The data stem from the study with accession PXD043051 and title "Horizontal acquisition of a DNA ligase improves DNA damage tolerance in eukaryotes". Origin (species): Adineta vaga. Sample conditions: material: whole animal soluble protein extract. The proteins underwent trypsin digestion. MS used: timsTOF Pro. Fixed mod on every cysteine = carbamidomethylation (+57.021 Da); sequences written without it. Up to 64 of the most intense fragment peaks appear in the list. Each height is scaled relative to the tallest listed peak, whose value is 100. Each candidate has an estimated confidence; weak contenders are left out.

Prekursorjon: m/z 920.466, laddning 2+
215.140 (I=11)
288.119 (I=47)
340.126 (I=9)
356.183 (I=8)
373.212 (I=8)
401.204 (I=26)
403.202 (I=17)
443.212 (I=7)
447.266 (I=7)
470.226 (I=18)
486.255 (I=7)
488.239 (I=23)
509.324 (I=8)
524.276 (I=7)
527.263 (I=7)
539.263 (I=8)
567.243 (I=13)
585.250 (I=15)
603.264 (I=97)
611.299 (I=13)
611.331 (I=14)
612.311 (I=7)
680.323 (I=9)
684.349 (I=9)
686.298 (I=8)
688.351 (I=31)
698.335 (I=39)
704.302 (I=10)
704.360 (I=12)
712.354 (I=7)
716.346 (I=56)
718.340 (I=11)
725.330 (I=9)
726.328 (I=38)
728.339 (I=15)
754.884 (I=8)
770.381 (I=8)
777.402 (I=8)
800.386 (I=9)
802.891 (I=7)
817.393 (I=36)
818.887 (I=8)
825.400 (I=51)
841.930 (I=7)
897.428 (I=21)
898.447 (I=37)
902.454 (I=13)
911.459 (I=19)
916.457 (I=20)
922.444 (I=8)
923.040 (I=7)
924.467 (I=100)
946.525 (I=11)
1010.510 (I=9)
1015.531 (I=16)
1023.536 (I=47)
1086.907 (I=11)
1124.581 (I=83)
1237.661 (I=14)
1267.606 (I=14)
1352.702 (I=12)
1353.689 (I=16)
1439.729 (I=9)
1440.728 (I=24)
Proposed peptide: TGELSN(deam)ITVVVDSTEFK (prob. 99%)
Chemical formula: C80H130N18O31
Theoretical neutral mass: 1838.9149 Da
Share of listed intensity explained: 68%
Bonds covered: 11 of 16
From protein: BTB domain-containing protein (EDS130_LOCUS44626, A0A815V9A5)
Neutral mass: 1838.917 Da
Residues the ladder does not order: T1-E3, T14-K17
Interpreted peaks: {"924.47": "y_8", "603.26": "b_6", "1124.58": "y_10", "716.35": "b_7", "825.40": "y_7", "288.12": "b_3", "1023.54": "y_9", "698.34": "b_7-H2O", "726.33": "y_6", "898.45": "b_9-H2O", "817.39": "b_8", "688.35": "a_7", "401.20": "b_4", "488.24": "b_5", "916.46": "b_9", "911.46": "prec-H2O(2+)", "470.23": "b_5-H2O", "1015.53": "b_10", "585.25": "b_6-H2O", "1237.66": "y_11", "611.30": "y_5", "1352.70": "y_12", "215.14": "internal IT", "1439.73": "y_13", "524.28": "y_4"}